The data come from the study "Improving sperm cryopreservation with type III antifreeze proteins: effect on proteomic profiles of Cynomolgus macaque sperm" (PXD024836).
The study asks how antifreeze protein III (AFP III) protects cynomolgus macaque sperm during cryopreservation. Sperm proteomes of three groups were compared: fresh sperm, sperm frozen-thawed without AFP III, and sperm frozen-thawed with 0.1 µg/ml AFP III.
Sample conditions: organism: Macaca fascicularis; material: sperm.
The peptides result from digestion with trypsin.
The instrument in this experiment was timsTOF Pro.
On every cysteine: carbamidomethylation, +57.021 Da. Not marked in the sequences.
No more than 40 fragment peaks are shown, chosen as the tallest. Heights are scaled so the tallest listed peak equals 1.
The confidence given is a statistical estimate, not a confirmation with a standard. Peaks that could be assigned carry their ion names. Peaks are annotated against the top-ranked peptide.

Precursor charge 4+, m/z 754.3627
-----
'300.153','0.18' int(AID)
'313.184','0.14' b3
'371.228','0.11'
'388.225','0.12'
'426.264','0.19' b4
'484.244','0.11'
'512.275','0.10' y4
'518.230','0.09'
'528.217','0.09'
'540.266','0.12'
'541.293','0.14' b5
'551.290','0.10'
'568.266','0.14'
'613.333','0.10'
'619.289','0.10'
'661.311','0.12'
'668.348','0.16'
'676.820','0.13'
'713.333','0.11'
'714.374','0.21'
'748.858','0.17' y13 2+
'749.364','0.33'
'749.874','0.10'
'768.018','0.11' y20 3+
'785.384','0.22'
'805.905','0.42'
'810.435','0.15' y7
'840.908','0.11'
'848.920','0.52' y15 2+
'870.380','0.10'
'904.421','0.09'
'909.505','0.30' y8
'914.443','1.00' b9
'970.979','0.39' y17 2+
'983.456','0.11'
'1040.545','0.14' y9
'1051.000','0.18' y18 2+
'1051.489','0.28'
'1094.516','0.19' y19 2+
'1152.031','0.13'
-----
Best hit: IQAIDATNSCIMSIGFDHMVGLQHVEK (prob. 99%)
Mods: only the fixed ones | Elemental formula: C129H208N36O41S3 | Monoisotopic mass: 3013.4460 Da | Precursor error: -8.0 ppm | Share of listed intensity explained: 51% | Cleavages seen: 13 of 26 | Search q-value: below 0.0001 | Precursor neutral mass: 3013.422 Da | Residues the ladder does not order: I1-A3, A6-T7, I11-M12, S13-I14, G15-H18, G21-Q23, H24-K27
Looks chimeric with: AVISPDGECSIDDLSFYVNR (3+, m/z 753.01): 371.228: b4; 388.225: y3; 551.290: y4; 785.384: y6